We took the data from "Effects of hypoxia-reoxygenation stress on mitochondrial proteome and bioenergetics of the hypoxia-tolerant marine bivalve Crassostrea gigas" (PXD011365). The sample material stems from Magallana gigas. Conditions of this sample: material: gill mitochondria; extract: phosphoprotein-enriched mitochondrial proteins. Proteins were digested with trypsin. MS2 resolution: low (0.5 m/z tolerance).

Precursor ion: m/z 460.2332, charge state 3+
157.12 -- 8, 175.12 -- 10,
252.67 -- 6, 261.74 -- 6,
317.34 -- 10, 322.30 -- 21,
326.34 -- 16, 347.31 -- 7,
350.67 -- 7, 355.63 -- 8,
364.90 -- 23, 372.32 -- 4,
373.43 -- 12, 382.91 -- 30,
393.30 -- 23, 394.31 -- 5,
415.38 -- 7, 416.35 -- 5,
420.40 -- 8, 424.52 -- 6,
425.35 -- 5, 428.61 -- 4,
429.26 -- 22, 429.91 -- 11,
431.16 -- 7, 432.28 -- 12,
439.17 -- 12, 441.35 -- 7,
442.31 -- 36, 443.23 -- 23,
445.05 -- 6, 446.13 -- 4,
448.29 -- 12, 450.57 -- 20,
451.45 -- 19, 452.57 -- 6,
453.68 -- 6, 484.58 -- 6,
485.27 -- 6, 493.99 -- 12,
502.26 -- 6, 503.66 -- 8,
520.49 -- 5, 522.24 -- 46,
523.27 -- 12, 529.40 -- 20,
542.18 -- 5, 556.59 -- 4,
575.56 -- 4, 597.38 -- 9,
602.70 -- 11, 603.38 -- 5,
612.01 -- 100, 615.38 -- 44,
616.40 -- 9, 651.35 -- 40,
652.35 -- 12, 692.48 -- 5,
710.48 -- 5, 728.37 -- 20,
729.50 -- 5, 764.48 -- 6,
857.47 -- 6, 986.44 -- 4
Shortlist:
#1 GVSEEILEEAFR (prob. 99%)
Mods: none | Calculated monoisotopic mass: 1377.6776 Da | Explained intensity: 65% | Backbone bonds with an ion: 9 of 11 | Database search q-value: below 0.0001 | Precursor neutral mass: 1377.678 Da
What each peak is: b2 = 157.12, y1 = 175.12, y4(2+) = 261.74, y2 = 322.30, y5(2+) = 326.34, b7(2+) = 364.90, y6(2+) = 382.91, y3 = 393.30, y3 isotope = 394.31, b8-H2O(2+) = 420.40, b8(2+) = 429.26, y7(2+) = 439.17, b9(2+) = 493.99, b5 = 502.26, y8(2+) = 503.66, y4 = 522.24, y4 isotope = 523.27, b10(2+) = 529.40, b6-H2O = 597.38, y10(2+) = 612.01, b6 = 615.38, b6 isotope = 616.40, y5 = 651.35, y5 isotope = 652.35, b7-H2O = 710.48, b7 = 728.37, b7 isotope = 729.50, y6 = 764.48, b8 = 857.47, b9 = 986.44